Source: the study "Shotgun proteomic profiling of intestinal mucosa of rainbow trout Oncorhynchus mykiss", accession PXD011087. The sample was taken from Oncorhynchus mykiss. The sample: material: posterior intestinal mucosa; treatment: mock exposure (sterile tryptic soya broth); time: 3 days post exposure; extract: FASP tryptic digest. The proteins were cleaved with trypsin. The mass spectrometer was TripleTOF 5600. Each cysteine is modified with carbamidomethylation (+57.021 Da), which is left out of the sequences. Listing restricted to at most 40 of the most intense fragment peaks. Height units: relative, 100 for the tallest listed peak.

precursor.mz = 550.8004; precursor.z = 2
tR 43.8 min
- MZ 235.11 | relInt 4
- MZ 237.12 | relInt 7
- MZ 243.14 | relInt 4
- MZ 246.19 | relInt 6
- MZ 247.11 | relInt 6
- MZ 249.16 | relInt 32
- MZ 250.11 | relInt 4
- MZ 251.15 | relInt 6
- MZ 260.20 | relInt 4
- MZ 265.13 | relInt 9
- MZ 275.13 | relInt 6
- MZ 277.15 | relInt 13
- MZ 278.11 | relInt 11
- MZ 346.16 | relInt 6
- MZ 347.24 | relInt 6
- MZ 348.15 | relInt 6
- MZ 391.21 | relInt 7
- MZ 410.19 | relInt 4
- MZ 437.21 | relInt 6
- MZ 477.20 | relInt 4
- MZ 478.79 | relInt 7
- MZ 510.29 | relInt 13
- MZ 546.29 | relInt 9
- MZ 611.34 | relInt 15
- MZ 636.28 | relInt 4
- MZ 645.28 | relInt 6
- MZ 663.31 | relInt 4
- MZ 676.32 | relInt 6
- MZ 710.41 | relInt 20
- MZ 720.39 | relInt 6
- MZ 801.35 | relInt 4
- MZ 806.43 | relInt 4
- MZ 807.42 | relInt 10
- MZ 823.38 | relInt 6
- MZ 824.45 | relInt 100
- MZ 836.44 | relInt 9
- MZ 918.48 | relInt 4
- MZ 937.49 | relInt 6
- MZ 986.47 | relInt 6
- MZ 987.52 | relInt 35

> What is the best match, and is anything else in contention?
LYNVTYTVK (0.99)

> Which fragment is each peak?
347.24 y3, 510.29 y4, 611.34 y5, 710.41 y6, 824.45 y7, 987.52 y8, 277.15 b2, 806.43 y7-H2O, 807.42 y7-NH3, 249.16 a2, 278.11 int(YN)

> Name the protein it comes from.
Calponin-homology (CH) domain-containing protein (A0A8C7QYF2), residues 2725 to 2733; it is shared, with other genes numbering 11.

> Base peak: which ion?
The peak at m/z 824.45 is y7: the last 7 residues (NVTYTVK), charge 1+.

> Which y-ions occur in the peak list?
y3, y4, y5, y6, y7 and y8.

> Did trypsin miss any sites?
It has none.